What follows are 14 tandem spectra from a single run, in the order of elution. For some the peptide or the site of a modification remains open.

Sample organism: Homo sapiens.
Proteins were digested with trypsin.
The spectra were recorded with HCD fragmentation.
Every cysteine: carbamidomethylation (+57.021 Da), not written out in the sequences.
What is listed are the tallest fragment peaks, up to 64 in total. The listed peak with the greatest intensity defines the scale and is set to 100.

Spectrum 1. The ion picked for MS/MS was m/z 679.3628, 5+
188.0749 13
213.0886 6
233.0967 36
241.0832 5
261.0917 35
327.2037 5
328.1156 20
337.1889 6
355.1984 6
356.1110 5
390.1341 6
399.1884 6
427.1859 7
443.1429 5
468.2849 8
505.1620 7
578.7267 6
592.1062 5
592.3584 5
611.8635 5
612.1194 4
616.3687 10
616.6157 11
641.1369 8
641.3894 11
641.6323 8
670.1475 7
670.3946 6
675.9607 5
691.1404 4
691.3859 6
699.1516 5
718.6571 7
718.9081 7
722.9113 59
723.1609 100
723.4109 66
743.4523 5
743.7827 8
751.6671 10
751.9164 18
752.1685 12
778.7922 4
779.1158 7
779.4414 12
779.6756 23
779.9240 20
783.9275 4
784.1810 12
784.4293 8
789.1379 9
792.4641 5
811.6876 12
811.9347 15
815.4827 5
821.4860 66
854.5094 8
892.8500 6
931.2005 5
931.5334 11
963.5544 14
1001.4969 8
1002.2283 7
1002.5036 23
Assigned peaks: 821.4860 y22^3; 233.0967 a2; 261.0917 b2; 328.1156 int DPD; 963.5544 y26^3; 931.5334 y25^3 iso1; 789.1379 y21^3; 743.7827 y20^3 iso1; 854.5094 y23^3; 505.1620 b4; 427.1859 int PDDV; 390.1341 b3; 892.8500 y24^3; 931.2005 y25^3; 743.4523 y20^3; 443.1429 int DPDD; 675.9607 prec-NH3^5
Ranking:
- MEEDPDDVPHGHITSLAVKRSHRRLGLAQK | 0.90
PTMs: none
Formula: C144H238N48O45S
Calculated mass: 3391.7531 Da
Observed mass: 3391.778 Da

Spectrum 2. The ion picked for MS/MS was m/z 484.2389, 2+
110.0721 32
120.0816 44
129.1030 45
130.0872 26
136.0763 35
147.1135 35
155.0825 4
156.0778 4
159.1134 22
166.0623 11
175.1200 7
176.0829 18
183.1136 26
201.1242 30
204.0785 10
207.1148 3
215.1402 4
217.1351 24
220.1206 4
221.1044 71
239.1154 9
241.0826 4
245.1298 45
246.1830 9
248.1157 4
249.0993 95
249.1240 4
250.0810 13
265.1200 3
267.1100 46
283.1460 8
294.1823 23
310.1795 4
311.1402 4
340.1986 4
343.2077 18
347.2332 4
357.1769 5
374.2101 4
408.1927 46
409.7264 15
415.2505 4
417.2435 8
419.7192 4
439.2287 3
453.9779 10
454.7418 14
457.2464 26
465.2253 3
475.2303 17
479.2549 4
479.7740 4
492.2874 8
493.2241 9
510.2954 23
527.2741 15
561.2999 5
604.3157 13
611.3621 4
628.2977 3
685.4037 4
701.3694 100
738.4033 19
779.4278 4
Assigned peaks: 701.3694 y5; 249.0993 b2-H2O; 408.1927 int PFY; 267.1100 b2; 245.1298 int PF; 129.1030 y1-H2O; 120.0816 Imm-F; 136.0763 Imm-Y; 147.1135 y1; 110.0721 Imm-H; 457.2464 y3; 130.0872 y1-NH3; 217.1351 int PF-CO; 294.1823 y2; 475.2303 prec-H2O^2; 604.3157 y4; 250.0810 b2-NH3; 493.2241 b4-H2O; 239.1154 a2; 283.1460 int FY-CO; 311.1402 int FY; 419.7192 y6^2
Ranking:
- Q[Deamidated]HPFYFK | 0.99
PTMs: deamidation on Q1
Formula: C49H62N10O11
Calculated mass: 966.4600 Da
Observed mass: 966.463 Da

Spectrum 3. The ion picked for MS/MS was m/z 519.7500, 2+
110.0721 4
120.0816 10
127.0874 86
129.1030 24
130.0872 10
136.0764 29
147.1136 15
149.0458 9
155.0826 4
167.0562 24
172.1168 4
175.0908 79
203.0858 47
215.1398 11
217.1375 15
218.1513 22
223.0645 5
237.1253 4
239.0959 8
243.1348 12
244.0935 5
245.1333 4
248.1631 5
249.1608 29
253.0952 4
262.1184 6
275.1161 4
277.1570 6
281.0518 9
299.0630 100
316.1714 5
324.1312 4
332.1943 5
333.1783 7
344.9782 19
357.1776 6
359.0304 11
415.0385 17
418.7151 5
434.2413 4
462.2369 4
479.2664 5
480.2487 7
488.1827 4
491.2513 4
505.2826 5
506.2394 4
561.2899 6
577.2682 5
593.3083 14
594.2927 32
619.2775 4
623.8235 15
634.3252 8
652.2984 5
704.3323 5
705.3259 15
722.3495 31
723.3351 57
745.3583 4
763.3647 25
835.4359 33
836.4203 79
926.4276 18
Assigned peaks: 175.0908 a2; 836.4203 y7; 723.3351 y6; 203.0858 b2; 594.2927 y5; 129.1030 y1-H2O; 218.1513 y2; 147.1136 y1; 705.3259 y6-H2O; 120.0816 Imm-F; 130.0872 y1-NH3; 333.1783 y3; 480.2487 y4; 357.1776 int IEN; 577.2682 y5-NH3; 316.1714 b3; 418.7151 y7^2; 462.2369 y4-H2O
Ranking:
- AMIENFN[Deamidated]AK | 0.65
- AMIEN[Deamidated]FNAK | 0.25
Too few site-determining ions to place the modification firmly.
Observed mass: 1037.485 Da

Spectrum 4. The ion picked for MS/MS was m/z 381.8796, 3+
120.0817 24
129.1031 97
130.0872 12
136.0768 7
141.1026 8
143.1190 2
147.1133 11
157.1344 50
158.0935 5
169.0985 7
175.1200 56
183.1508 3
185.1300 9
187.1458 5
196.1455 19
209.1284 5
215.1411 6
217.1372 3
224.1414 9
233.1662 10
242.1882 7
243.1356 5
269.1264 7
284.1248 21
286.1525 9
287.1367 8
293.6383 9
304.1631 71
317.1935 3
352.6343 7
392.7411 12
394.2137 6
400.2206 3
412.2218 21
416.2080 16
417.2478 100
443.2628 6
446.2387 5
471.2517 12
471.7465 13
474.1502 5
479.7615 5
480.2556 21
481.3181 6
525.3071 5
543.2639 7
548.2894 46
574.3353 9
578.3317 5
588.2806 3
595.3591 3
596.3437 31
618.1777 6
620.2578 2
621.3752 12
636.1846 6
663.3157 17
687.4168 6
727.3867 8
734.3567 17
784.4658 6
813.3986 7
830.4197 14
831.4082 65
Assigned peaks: 417.2478 y3; 304.1631 y2; 831.4082 y7; 175.1200 y1; 157.1344 a2; 548.2894 y4; 596.3437 b6; 284.1248 int PAN[Deamidated]; 480.2556 y8^2; 412.2218 b8-NH3^2; 663.3157 y5; 734.3567 y6; 416.2080 y7^2; 471.7465 y8-NH3^2; 471.2517 y8-H2O^2; 185.1300 b2; 286.1525 y2-H2O; 141.1026 int PA-CO; 727.3867 b7; 287.1367 y2-NH3; 242.1882 int LK; 813.3986 y7-H2O; 169.0985 int PA; 215.1411 int LE-CO; 481.3181 b5; 158.0935 y1-NH3; 243.1356 int LE; 578.3317 b6-H2O; 209.1284 y3^2; 400.2206 y3-NH3
Ranking:
- ALKPAN[Deamidated]MLER | 0.99
PTMs: deamidation on N6
Formula: C49H86N14O15S
Calculated mass: 1142.6118 Da
Observed mass: 1142.617 Da

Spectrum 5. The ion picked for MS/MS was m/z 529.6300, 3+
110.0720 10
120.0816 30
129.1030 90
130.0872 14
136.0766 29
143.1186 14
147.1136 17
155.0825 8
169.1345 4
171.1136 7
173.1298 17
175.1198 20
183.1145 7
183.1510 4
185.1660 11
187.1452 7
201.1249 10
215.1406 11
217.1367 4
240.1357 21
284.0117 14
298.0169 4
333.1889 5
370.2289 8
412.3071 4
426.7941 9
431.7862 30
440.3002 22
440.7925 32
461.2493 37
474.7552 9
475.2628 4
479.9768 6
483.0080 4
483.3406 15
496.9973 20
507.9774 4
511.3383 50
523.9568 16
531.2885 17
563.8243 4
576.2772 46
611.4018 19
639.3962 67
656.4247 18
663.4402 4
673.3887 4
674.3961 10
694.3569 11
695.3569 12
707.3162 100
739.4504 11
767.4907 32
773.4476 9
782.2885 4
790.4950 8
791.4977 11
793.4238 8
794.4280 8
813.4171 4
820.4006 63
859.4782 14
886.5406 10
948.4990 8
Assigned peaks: 707.3162 y6; 639.3962 b6; 820.4006 y7; 511.3383 b5; 576.2772 y5; 461.2493 y4; 440.7925 b8^2; 767.4907 b7; 431.7862 b8-H2O^2; 440.3002 b4; 175.1198 y1; 611.4018 a6; 523.9568 prec-NH3^3; 483.3406 a5; 143.1186 int LG-CO; 474.7552 y8^2; 948.4990 y8; 171.1136 int LG; 333.1889 y3; 412.3071 a4; 563.8243 b10^2
Ranking:
- RLGLAQKLMDQASR | 0.90
PTMs: none
Formula: C66H119N23O20S
Calculated mass: 1585.8722 Da
Observed mass: 1585.868 Da

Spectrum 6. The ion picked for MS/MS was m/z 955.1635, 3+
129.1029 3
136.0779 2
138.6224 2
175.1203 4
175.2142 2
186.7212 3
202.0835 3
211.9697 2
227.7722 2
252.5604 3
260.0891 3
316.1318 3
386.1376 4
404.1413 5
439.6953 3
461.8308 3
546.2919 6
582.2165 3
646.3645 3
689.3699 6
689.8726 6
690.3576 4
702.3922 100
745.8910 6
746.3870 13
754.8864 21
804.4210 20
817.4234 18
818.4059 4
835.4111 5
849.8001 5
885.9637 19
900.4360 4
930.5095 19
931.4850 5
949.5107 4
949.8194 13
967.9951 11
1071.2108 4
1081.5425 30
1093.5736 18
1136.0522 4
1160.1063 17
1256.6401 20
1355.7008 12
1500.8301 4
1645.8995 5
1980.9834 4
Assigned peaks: 702.3922 y6; 1081.5425 b19^2; 754.8864 b14^2; 1256.6401 y10; 804.4210 b15^2; 930.5095 y8; 885.9637 b16^2; 1093.5736 y9; 817.4234 y7; 746.3870 b14-NH3^2; 1355.7008 y11; 689.8726 b13^2 iso1; 745.8910 b14-H2O^2; 689.3699 b13^2; 404.1413 b4; 386.1376 b4-H2O; 175.1203 y1; 202.0835 b2; 136.0779 Imm-Y
Ranking:
- NSDSLPHRLSAAKMVYYLDPSSQKR | 0.90
PTMs: none
Formula: C124H199N37O39S
Calculated mass: 2862.4447 Da
Observed mass: 2862.469 Da

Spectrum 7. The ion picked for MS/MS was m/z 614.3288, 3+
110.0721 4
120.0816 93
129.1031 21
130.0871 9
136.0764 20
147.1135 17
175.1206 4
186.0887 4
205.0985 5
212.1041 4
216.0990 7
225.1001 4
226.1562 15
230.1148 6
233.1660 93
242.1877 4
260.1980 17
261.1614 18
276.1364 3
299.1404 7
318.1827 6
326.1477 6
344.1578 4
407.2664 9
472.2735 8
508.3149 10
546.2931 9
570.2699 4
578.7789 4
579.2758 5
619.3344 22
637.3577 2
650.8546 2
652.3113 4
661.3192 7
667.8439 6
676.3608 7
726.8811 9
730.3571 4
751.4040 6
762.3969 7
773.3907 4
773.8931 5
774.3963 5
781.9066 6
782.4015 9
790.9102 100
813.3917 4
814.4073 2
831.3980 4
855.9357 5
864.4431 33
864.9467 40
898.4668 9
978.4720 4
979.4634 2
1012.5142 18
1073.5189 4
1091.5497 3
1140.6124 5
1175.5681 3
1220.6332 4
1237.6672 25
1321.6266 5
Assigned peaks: 790.9102 y14^2; 233.1660 a2; 120.0816 Imm-F; 864.9467 y15^2 iso1; 864.4431 y15^2; 1237.6672 y10; 619.3344 y10^2; 129.1031 y1-H2O; 1012.5142 y8; 261.1614 b2; 260.1980 y2; 147.1135 y1; 226.1562 int PK; 508.3149 y4; 782.4015 y14-NH3^2; 130.0871 y1-NH3; 726.8811 y12^2; 898.4668 y7; 407.2664 y3; 762.3969 y13^2; 676.3608 y11^2; 216.0990 int TN; 230.1148 int GAT; 751.4040 y6; 318.1827 b3; 667.8439 y11-NH3^2; 781.9066 y14-H2O^2; 855.9357 y15-NH3^2; 1140.6124 y9; 205.0985 int FG; 730.3571 int PKNFNE; 1220.6332 y10-NH3; 212.1041 int NP; 242.1877 y2-H2O; 344.1578 int GATN; 276.1364 int FGA; 637.3577 y5
Ranking:
- LFGATNPKNFNETFLK | 0.99
PTMs: none
Formula: C86H129N21O24
Calculated mass: 1839.9519 Da
Observed mass: 1839.965 Da

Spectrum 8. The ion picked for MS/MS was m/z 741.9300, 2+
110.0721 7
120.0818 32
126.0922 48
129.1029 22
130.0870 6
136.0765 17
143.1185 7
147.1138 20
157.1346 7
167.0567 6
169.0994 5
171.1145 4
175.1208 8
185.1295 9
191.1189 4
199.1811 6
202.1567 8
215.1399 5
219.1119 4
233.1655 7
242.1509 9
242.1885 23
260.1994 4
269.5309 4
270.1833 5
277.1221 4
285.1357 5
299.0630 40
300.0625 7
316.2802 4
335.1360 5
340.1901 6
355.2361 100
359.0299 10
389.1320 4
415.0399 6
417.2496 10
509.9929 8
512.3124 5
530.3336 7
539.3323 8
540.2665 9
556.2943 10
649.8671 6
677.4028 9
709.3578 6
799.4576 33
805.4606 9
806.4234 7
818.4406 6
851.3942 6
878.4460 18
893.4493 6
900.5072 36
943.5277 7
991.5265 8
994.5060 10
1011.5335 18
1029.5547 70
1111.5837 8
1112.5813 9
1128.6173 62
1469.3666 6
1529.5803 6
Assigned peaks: 355.2361 b3; 1029.5547 y9; 1128.6173 y10; 126.0922 Imm-K(ac)-NH3; 900.5072 y8; 799.4576 y7; 242.1885 y2-H2O; 129.1029 y1-H2O; 147.1138 y1; 1011.5335 y9-H2O; 556.2943 y10-NH3^2; 242.1509 int AK[Acetyl]; 1112.5813 y10-NH3 iso1; 540.2665 int PLEEA; 185.1295 b2; 1111.5837 y10-NH3; 157.1346 a2; 143.1185 Imm-K(ac); 130.0870 y1-NH3; 649.8671 y11^2; 340.1901 int PLE; 270.1833 int K[Acetyl]V; 260.1994 y2
Ranking:
- LAK[Acetyl]VETPLEEAIK | 0.65
- [Acetyl]-LAKVETPLEEAIK | 0.30
Too few site-determining ions to place the modification firmly.
Observed mass: 1481.845 Da

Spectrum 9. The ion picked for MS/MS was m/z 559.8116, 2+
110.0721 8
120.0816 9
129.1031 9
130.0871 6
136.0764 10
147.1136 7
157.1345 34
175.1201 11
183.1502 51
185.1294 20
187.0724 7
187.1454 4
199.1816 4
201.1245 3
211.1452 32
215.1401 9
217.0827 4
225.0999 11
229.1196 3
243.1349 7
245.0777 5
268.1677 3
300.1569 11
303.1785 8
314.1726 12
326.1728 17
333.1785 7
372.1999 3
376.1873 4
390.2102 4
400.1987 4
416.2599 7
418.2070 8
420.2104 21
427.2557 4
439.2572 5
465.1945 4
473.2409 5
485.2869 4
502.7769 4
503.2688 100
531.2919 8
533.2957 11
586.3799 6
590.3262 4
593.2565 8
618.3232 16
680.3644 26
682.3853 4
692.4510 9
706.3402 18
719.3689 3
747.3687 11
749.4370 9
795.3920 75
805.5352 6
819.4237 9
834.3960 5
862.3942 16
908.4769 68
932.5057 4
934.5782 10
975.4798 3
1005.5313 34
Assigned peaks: 503.2688 y9^2; 795.3920 y7; 908.4769 y8; 183.1502 a2; 1005.5313 y9; 211.1452 b2; 680.3644 y6; 420.2104 y4; 326.1728 int PLN[Deamidated]; 533.2957 y5; 129.1031 y1-H2O; 120.0816 Imm-F; 333.1785 y3; 147.1136 y1; 187.0724 int GE; 130.0871 y1-NH3; 473.2409 int PLN[Deamidated]F; 439.2572 b4; 376.1873 int LN[Deamidated]F; 682.3853 b6-NH3; 201.1245 int LS; 229.1196 int LN[Deamidated]
Ranking:
- LPLN[Deamidated]FLSGEK | 0.99
PTMs: deamidation on N4
Formula: C52H83N11O16
Calculated mass: 1117.6019 Da
Observed mass: 1117.609 Da

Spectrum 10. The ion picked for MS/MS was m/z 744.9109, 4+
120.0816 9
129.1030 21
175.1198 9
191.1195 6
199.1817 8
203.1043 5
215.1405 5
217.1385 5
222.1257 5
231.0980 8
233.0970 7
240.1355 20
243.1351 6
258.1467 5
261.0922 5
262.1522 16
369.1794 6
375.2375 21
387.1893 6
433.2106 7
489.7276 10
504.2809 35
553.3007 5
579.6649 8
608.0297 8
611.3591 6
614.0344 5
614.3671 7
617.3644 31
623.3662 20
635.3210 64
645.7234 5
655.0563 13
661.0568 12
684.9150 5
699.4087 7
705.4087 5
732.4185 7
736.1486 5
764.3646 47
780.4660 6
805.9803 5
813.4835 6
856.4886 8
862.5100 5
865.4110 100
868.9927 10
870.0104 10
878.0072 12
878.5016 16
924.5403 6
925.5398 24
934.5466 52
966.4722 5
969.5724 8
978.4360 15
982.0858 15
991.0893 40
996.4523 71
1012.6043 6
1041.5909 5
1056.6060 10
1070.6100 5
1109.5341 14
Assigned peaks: 865.4110 y7; 996.4523 y8; 635.3210 y5; 934.5466 b16^2; 764.3646 y6; 991.0893 b17^2; 504.2809 y4; 925.5398 b16-H2O^2; 375.2375 y3; 623.3662 b16^3; 240.1355 b2-H2O; 878.5016 b15^2 iso1; 262.1522 y2; 978.4360 y8-H2O; 982.0858 b17-H2O^2; 1109.5341 y9; 661.0568 b17^3; 878.0072 b15^2; 868.9927 b15-H2O^2; 489.7276 y8-H2O^2; 1056.6060 b18^2; 175.1198 y1; 231.0980 int TE; 233.0970 int MT; 699.4087 b6; 433.2106 y7^2; 243.1351 int EL; 369.1794 b3-H2O; 813.4835 b14^2; 1012.6043 b9; 387.1893 b3; 780.4660 b7-H2O; 215.1405 int TI; 261.0922 int EM; 203.1043 int TE-CO; 258.1467 b2; 553.3007 b5-H2O
Ranking:
- EKELAKVTIKKEDLELIMTEMEISR | 0.99
PTMs: none
Formula: C129H226N32O43S2
Calculated mass: 2975.5923 Da
Observed mass: 2975.614 Da

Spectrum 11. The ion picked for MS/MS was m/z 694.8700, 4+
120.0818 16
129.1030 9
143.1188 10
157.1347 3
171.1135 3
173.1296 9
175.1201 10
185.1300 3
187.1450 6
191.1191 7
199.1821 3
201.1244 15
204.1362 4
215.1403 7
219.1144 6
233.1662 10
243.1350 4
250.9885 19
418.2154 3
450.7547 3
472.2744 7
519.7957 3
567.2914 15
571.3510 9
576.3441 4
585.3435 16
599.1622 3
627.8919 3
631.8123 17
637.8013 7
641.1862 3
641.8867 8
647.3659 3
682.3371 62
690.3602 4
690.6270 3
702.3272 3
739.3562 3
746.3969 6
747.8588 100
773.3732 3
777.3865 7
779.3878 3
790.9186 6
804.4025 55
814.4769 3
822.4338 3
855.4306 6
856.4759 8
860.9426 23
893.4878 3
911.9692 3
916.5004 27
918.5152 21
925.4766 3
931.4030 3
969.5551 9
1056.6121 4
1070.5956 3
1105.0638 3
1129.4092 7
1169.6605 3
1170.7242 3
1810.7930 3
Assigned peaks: 747.8588 y13^2; 682.3371 y12^2; 804.4025 y14^2; 860.9426 y15^2; 631.8123 y11^2; 585.3435 b10^2; 567.2914 y10^2; 201.1244 b2; 175.1201 y1; 173.1296 a2; 856.4759 y8-NH3; 641.8867 b11^2; 215.1403 int TI; 187.1450 int TI-CO; 243.1350 int LE; 1056.6121 b9; 690.3602 prec-H2O^4; 576.3441 b10-H2O^2; 925.4766 y16^2; 739.3562 y13-NH3^2; 814.4769 b7; 519.7957 b9-H2O^2
Ranking:
- VTIKKEDLELIMTEMEISRAAAER | 0.90
PTMs: none
Formula: C118H206N32O40S2
Calculated mass: 2775.4511 Da
Observed mass: 2775.451 Da

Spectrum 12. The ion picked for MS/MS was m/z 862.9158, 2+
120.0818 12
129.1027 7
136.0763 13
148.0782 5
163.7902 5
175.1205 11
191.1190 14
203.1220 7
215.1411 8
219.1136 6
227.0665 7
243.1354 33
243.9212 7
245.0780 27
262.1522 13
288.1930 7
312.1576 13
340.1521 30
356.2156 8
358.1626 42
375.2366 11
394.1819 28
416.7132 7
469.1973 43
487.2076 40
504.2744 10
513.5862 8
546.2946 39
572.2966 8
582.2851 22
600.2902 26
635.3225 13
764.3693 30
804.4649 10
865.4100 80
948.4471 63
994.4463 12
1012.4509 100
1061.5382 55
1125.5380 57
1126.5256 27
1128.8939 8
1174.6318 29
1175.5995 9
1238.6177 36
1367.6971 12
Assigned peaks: 1012.4509 y8; 865.4100 y7; 948.4471 y8-CH4SO; 1125.5380 y9; 1061.5382 y9-CH4SO; 469.1973 b4-H2O; 358.1626 b3; 487.2076 b4; 1238.6177 y10; 243.1354 int LE; 340.1521 b3-H2O; 764.3693 y6; 245.0780 b2; 600.2902 b5; 582.2851 b5-H2O; 262.1522 y2; 635.3225 y5; 994.4463 y8-H2O; 175.1205 y1; 375.2366 y3; 504.2744 y4; 572.2966 a5; 215.1411 int LE-CO; 227.0665 b2-H2O
Ranking:
- EDLELIM[Oxidation]TEMEISR | 0.99
PTMs: oxidation on M7
Formula: C71H121N17O28S2
Calculated mass: 1723.8008 Da
Observed mass: 1723.817 Da

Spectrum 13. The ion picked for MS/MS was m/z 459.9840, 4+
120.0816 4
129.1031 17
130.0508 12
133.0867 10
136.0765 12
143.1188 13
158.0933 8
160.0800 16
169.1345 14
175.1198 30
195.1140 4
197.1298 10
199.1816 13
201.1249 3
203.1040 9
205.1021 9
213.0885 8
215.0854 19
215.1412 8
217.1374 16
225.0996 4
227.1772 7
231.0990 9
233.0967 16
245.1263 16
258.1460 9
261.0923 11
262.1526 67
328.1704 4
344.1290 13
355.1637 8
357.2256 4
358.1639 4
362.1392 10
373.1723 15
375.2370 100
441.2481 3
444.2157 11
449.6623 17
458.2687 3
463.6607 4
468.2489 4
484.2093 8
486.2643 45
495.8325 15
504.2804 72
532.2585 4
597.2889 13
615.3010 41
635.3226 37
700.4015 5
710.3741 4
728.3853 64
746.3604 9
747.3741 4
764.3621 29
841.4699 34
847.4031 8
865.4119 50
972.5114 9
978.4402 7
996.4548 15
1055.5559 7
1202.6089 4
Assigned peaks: 375.2370 y3; 504.2804 y4; 262.1526 y2; 728.3853 b6; 865.4119 y7; 615.3010 b5; 635.3226 y5; 841.4699 b7; 175.1198 y1; 764.3621 y6; 215.0854 int MT-H2O; 245.1263 y2-NH3; 233.0967 int MT; 373.1723 b3; 996.4548 y8; 597.2889 b5-H2O; 344.1290 int MTE-H2O; 199.1816 int LI-CO; 261.0923 int EM; 362.1392 int MTE; 972.5114 b8; 205.1021 int MT-CO; 231.0990 int TE; 746.3604 y6-H2O; 203.1040 int TE-CO; 258.1460 b2; 355.1637 b3-H2O; 847.4031 y7-H2O; 213.0885 int TE-H2O; 158.0933 y1-NH3; 978.4402 y8-H2O; 227.1772 int LI; 1055.5559 b9-H2O; 357.2256 y3-H2O; 1202.6089 b10; 710.3741 b6-H2O; 468.2489 b4-H2O; 358.1639 int EDL; 201.1249 int IS
Ranking:
- KEDLELIMTEMEISR | 0.99
PTMs: none
Formula: C77H133N19O28S2
Calculated mass: 1835.9009 Da
Observed mass: 1835.907 Da

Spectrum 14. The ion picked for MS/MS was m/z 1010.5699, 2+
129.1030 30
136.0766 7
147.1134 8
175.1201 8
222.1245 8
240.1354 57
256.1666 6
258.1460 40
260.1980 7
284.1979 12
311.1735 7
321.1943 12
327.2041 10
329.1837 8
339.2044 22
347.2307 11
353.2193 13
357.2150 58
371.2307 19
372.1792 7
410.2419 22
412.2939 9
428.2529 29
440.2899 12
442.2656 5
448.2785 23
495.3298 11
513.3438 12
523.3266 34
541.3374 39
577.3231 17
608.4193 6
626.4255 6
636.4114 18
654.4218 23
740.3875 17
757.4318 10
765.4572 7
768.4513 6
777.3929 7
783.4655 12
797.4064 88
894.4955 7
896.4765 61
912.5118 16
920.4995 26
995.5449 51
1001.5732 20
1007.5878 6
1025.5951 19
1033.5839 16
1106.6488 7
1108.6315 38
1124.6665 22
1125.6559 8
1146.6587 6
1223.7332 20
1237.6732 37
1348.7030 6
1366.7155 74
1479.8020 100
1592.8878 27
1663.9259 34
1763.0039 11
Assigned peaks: 1479.8020 y13; 797.4064 y7; 1366.7155 y12; 896.4765 y8; 357.2150 b3; 240.1354 b2-H2O; 995.5449 y9; 258.1460 b2; 541.3374 b5; 1108.6315 y10; 1237.6732 y11; 523.3266 b5-H2O; 1663.9259 y15; 129.1030 y1-H2O; 428.2529 b4; 1592.8878 y14; 654.4218 b6; 448.2785 y4; 1124.6665 b10; 339.2044 b3-H2O; 410.2419 b4-H2O; 1223.7332 b11; 1001.5732 prec-H2O^2; 1025.5951 b9; 636.4114 b6-H2O; 740.3875 y6; 577.3231 y5; 912.5118 b8; 513.3438 a5; 284.1979 int VAI; 783.4655 b7; 347.2307 y3; 1763.0039 y16; 412.2939 int KVAI; 147.1134 y1; 1106.6488 b10-H2O; 136.0766 Imm-Y; 894.4955 b8-H2O; 372.1792 int IEE; 260.1980 y2; 765.4572 b7-H2O; 626.4255 a6; 256.1666 int VVG; 1007.5878 b9-H2O; 1348.7030 y12-H2O
Ranking:
- EKVAIIEELVVGYETSLK | 0.99
PTMs: none
Formula: C92H154N20O30
Calculated mass: 2019.1140 Da
Observed mass: 2019.125 Da